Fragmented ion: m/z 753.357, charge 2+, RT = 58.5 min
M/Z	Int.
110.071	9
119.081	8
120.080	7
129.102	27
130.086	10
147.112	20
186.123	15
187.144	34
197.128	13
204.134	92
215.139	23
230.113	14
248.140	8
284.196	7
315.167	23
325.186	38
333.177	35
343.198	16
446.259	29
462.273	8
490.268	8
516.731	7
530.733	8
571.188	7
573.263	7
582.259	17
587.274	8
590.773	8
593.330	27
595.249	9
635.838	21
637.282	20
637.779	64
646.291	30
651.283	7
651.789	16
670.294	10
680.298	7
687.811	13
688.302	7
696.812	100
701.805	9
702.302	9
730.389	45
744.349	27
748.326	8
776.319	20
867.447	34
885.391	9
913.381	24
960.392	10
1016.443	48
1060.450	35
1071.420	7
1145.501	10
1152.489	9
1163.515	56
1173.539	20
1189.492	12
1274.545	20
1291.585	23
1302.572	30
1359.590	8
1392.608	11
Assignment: ITQFC[Methylthio]HHFLEGK
Match confidence: 99%
Molecular formula: C68H100N18O17S2
Calculated monoisotopic mass: 1504.6955 Da
Explained intensity: 89%
Bonds covered: 11 of 11
From protein: Protein disulfide-isomerase (P4hb, P04785)
Organism: Rattus norvegicus
Neutral mass: 1504.699 Da
Stretches of unproven order: none
Assigned peaks: y1 147.112; y2 204.134; y3 333.177; y4 446.259; y5 593.330; y6 730.389; y7 867.447; y8 1016.443; y9 1163.515; y9++ 582.259; y10 1291.585; y10++ 646.291; y11 1392.608; y11++ 696.812; b2 215.139; b3 343.198; b4 490.268; b6 776.319; b7 913.381; b8 1060.450; b8++ 530.733; b9 1173.539; b9++ 587.274; b10 1302.572; b10++ 651.789; b11 1359.590; b11++ 680.298; y1-H2O 129.102; y1-NH3 130.086; y2-H2O 186.123; y3-H2O 315.167; y9-H2O 1145.501; y9-H2O++ 573.263; y10-NH3 1274.545; y10-H2O++ 637.282; y10-NH3++ 637.779; y11-H2O++ 687.811; y11-NH3++ 688.302; b2-H2O 197.128; b3-H2O 325.186; a2 187.144; a4 462.273; a6 748.326; a7 885.391; prec-H2O++ 744.349; internal TQ 230.113; internal FC[Methylthio]HH 571.188; immonium H 110.071; immonium F 120.080

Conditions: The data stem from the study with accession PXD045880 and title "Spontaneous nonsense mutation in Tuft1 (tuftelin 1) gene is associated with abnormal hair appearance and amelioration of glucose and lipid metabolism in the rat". The sample comes from Rattus norvegicus. Conditions of this sample: strain: BXH6 recombinant inbred; material: liver; genotype: Tuft1 nonsense mutant. The proteins were cleaved with trypsin. Acquisition details: instrument Orbitrap Exploris 480, fragmentation HCD.